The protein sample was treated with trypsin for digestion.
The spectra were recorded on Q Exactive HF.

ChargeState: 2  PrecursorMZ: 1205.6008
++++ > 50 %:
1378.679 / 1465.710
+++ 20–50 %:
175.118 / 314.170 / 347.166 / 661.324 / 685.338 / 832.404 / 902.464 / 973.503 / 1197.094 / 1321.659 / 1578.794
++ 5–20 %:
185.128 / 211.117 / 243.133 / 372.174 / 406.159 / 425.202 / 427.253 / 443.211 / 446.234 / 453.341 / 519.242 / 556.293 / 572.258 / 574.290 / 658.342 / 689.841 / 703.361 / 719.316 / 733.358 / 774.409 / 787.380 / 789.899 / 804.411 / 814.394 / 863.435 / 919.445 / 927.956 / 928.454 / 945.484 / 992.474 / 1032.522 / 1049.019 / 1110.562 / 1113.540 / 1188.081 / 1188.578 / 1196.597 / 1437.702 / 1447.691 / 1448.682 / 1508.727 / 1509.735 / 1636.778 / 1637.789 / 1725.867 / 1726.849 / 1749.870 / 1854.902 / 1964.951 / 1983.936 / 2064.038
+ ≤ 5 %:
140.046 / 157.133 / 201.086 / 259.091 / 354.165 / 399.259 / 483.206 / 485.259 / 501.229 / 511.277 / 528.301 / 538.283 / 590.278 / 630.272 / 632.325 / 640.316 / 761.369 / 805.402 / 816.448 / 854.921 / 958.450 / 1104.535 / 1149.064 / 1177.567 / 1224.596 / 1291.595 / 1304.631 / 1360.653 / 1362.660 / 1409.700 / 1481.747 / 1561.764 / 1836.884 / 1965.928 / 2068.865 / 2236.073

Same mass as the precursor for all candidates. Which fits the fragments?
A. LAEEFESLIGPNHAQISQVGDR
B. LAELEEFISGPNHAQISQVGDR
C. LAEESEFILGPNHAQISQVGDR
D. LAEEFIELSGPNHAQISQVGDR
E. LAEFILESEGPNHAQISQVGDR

(B)
Tally of matched b and y ions: 31 for A, 41 for B, 29 for C, 36 for D and 28 for E.

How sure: 0.99
Peak annotations:
ion	m/z
y14	1465.71
y13	1378.68
y6	661.32
p-17^2	1197.09
y15	1578.79
y12	1321.66
b3	314.17
y9	973.50
y3	347.17
b7	832.40
y1	175.12
y8	902.46
b6	685.34
y16	1725.87
y7	774.41
y10	1110.56
p-18^2	1196.60
y19^2	1049.02
y16^2	863.44
y17^2 13C	928.45
y14^2	733.36
b5	556.29
b4	427.25
b16	1749.87
int(ELE)	372.17
b13	1437.70
b8	945.48
b2	185.13
b15 13C	1637.79
y20^2	1113.54
y15^2	789.90
y4	446.23
y14-17	1448.68
y18^2	992.47
y17	1854.90
int(AELE)	443.21
y13^2	689.84
b14 13C	1509.74
y17-17^2	919.45
y17^2	927.96
b14	1508.73
int(LEEF)	519.24
y14-18	1447.69
b15	1636.78
y5	574.29
int(EL)	243.13
b7-18	814.39
int(EEF)	406.16
y18	1983.94
b9	1032.52
a7	804.41
b18	1964.95
b19	2064.04
y15-17	1561.76
int(ELE-18)	354.17
int(AE)	201.09
a4	399.26
y12-17	1304.63
b5-18	538.28
y16-17^2	854.92
a2	157.13
y11	1224.60
b21	2236.07
int(EE)	259.09
a5	528.30
y20-18^2	1104.54
y21^2	1149.06
a13	1409.70
y18-18	1965.93